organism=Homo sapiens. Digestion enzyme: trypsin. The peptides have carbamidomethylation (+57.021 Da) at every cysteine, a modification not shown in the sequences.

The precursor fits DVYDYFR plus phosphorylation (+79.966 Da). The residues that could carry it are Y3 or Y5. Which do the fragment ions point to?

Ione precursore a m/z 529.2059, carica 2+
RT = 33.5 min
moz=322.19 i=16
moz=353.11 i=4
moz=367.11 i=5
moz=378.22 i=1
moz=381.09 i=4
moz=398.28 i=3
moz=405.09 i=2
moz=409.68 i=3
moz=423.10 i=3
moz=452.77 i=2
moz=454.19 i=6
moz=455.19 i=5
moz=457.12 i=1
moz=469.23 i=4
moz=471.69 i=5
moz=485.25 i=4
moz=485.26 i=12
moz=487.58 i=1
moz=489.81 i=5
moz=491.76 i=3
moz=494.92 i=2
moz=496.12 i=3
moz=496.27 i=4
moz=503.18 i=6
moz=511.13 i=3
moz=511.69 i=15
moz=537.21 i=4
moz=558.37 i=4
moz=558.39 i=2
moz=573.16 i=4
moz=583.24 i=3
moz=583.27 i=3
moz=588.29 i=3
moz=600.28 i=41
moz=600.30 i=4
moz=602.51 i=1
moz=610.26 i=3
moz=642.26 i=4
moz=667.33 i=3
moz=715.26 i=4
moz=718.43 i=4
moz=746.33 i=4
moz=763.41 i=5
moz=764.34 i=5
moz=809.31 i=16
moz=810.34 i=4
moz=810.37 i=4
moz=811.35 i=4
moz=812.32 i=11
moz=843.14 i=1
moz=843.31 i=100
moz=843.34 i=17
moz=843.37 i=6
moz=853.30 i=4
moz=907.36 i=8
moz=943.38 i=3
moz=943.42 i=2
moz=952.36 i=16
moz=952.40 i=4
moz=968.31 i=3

Y3 fits y3 at 485.25, b4 at 573.16 and y4 at 600.28; the alternative, Y5, fails to. The modification resides on Y3; written in full, DVY[Phospho]DYFR.

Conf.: 0.99
Peaks accounted for: y2 at 322.19, y3 at 485.25, y4 at 600.28, y5 at 843.31, y6 2+ at 471.69, b4 at 573.16, y4-NH3 at 583.24